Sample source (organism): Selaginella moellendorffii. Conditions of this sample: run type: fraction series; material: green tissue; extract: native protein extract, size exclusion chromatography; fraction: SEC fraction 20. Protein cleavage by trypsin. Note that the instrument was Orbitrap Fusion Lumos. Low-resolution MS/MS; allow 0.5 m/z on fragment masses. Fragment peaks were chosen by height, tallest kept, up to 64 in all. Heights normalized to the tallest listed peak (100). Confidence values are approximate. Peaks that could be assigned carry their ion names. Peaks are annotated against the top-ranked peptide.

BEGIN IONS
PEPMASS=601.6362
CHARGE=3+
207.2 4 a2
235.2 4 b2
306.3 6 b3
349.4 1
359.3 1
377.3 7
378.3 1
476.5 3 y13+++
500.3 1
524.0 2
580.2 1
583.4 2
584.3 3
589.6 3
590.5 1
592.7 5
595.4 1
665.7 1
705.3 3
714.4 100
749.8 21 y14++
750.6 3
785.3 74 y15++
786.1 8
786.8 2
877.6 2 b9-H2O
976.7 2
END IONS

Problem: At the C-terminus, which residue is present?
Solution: Arginine, i.e. R.

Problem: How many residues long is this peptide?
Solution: Residue count: 17.

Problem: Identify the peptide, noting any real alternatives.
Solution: SFAAPGNHLGQQSIGYR
How sure: 99%

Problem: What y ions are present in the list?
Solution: y13, y14 and y15.

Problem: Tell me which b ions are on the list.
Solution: b2 and b3.

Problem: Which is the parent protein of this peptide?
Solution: Aldehyde dehydrogenase domain-containing protein (SELMODRAFT_90262, D8RC17), residues 150 to 166 (not unique: other genes encoding it, 1).